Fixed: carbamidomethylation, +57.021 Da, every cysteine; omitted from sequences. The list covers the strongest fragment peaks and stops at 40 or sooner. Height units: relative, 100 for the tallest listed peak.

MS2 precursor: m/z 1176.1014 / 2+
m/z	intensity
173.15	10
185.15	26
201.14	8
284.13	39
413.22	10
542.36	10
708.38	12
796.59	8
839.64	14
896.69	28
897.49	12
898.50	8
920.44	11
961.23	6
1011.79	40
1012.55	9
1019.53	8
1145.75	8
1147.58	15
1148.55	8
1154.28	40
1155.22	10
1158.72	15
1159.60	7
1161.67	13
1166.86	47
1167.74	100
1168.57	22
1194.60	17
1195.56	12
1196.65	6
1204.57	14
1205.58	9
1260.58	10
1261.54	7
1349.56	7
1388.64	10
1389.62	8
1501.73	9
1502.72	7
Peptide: SLETENSALQLQVTER(+10)EEVR(+10)
P(correct): 99%
Chemical formula: C84[13C]12H163N21[15N]8O38
Theoretical neutral mass: 2350.1879 Da
Precursor error: +0.1 ppm
Source protein: Lamin-B1 (LMNB1, P20700)
Location: 52-71
Stretches of unproven order: S1-L2, E5-N6, S7-E15
Interpreted peaks: 185.15 = y1, 284.13 = y2, 542.36 = y4, 708.38 = y5, 839.64 = y14++, 961.23 = y16++, 1011.79 = y17++, 201.14 = b2, 920.44 = y7-H2O, 1019.53 = y8-H2O, 1147.58 = y9-H2O, 1260.58 = y10-H2O, 1388.64 = y11-H2O, 1501.73 = y12-H2O, 173.15 = a2, 413.22 = y3 or b4-H2O, 896.69 = y15++ or b16-H2O++, 1166.86 = prec-H2O++, 1261.54 = y10-H2O isotope

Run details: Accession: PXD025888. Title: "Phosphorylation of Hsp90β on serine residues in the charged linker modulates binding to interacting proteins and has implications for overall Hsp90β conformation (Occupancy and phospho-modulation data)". The origin of the sample is Homo sapiens. The mass spectrometer used for acquisition was Orbitrap Fusion. Fragment m/z values are accurate only to about 0.5.